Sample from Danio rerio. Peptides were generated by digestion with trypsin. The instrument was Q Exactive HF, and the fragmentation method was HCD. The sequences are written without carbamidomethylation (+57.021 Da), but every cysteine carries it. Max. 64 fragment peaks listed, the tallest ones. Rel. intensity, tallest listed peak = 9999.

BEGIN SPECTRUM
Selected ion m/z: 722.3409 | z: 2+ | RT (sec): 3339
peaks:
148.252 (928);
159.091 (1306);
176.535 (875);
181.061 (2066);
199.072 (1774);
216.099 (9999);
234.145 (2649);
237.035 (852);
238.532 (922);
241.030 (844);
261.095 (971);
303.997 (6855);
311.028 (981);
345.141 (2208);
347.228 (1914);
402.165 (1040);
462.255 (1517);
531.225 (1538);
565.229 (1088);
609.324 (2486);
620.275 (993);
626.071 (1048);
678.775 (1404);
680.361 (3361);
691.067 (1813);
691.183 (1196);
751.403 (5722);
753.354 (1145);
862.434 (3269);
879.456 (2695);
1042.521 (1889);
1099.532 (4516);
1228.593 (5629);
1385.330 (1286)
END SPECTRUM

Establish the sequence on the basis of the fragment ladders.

From precursor m/z 722.3409 and charge 2+, the neutral mass comes to 1442.667 Da.

y ladder from the C-terminus, baseline water + proton = 19.018:
y2 234.145: +215.127 = a mass that would fit K + S
y3 347.228: +113.083 = L/I
y4 462.255: +115.027 = D
y5 609.324: +147.069 = F
y6 680.361: +71.037 = A
y7 751.403: +71.042 = A
y8 879.456: +128.053 = Q
y9 1042.521: +163.065 = Y
y10 1099.532: +57.011 = G
y11 1228.593: +129.061 = E
End of the y ladder to MH+: 215.08 = a mass that would fit N + T, or Q + S

The b-ion series, read from the N-terminus, with a start of 1.007 (one proton):
b2 216.099: +215.092 = a mass that would fit N + T, or Q + S
b3 345.141: +129.042 = E
b4 402.165: +57.024 = G
b5 565.229: +163.064 = Y

So far the sequence reads [gap 215.092]EGYQAAFDL[gap 215.127], with masses in place of the unread parts. Each L may be isoleucine.

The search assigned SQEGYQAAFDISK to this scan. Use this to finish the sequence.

215.092 Da is SQ, whose residues add up to 215.091.
215.127 Da is SK, whose residues add up to 215.127.
The whole peptide comes to 1442.668 Da, against 1442.667 measured.

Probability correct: 0.99
Ion assignments:
b2-NH3	199.07
b2	216.10
y2	234.15
b3	345.14
y3	347.23
b4	402.17
y4	462.26
b5	565.23
y5	609.32
y6	680.36
y7	751.40
y8-NH3	862.43
y8	879.46
y9	1042.52
y10	1099.53
y11	1228.59